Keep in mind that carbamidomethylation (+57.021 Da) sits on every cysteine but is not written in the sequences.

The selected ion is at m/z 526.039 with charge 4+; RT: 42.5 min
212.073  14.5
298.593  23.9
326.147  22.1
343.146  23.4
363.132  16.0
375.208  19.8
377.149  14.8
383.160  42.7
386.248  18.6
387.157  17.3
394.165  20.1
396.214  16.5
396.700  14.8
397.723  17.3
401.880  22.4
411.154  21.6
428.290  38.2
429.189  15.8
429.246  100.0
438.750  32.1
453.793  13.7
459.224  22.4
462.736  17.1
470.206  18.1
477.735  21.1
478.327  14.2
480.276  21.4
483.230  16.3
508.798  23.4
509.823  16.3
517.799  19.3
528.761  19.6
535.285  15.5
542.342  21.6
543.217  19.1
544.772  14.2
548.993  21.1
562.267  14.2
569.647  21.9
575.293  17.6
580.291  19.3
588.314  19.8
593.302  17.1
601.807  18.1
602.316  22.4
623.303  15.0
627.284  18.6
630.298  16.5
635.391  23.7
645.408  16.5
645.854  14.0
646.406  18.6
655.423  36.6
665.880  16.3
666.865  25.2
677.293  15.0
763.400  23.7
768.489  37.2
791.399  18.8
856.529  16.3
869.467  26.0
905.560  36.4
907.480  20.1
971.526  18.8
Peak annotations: 429.246 -> y4, 655.423 -> y6 +IL, 768.489 -> y7 +L, 905.560 -> y8 +H, 509.823 -> y9 2+ +I, 645.408 -> y12 2+ +TGL, 548.993 -> y15 3+ +FAH, 343.146 -> b3 +MPN, 326.147 -> internal PNN
Putative peptide: MPNNFAHTGLIHLILPNAK - highly likely
Chemical formula: C96H153N27O24S | Protein match: Tetratricopeptide repeat family protein (CCNA_03228, A0A0H3CBU7) | Protein positions: 512-530 | Protein's organism: Caulobacter vibrioides | Measured neutral mass: 2100.127 Da | Order not shown by the fragments: M1-N3, F5-H7, T8-L10, P16-K19

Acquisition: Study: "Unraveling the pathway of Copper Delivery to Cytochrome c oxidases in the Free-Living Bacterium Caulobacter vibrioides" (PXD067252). The sample originates from Caulobacter vibrioides NA1000. Experimental condition: strain: NA1000; material: whole cells. Enzyme used for proteolysis: trypsin. Instrument of acquisition: timsTOF Pro.